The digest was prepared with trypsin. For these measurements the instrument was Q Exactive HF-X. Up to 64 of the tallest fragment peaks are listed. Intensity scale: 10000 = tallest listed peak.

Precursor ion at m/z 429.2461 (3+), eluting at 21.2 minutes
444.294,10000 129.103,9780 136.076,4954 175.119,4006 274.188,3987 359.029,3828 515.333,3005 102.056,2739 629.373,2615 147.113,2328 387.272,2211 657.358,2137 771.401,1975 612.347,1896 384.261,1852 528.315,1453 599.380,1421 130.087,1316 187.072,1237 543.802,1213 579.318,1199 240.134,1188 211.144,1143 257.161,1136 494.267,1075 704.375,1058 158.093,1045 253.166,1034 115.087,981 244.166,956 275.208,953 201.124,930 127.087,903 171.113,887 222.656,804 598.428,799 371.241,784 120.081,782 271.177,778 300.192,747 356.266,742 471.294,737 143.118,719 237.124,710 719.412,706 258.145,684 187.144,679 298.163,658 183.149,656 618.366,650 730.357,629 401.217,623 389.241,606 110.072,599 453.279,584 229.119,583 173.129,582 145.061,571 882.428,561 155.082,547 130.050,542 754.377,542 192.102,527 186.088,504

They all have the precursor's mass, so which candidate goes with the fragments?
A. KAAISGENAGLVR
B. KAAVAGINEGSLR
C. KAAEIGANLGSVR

Option A, KAAISGENAGLVR. Matched b and y fragment ions: 14 for A, 4 for B and 5 for C.

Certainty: almost certain
Assigned peaks:
- immonium E, 102.06
- b3-H2O++, 127.09
- internal GL-CO, 143.12
- internal SG, 145.06
- y1-NH3, 158.09
- internal GL, 171.11
- internal IS-CO, 173.13
- y1, 175.12
- internal NA, 186.09
- internal GE, 187.07
- internal IS, 201.12
- internal ISG-H2O, 240.13
- b3-H2O, 253.17
- y2-NH3, 257.16
- internal ISG, 258.15
- b3, 271.18
- y2, 274.19
- a4, 356.27
- b4, 384.26
- y3, 387.27
- y4, 444.29
- b5-H2O, 453.28
- b5, 471.29
- y5, 515.33
- b6, 528.32
- y11++, 543.80
- y12++, 579.32
- y6-NH3, 612.35
- y6, 629.37
- b7, 657.36
- b8-NH3, 754.38
- b8, 771.40
- b10-NH3, 882.43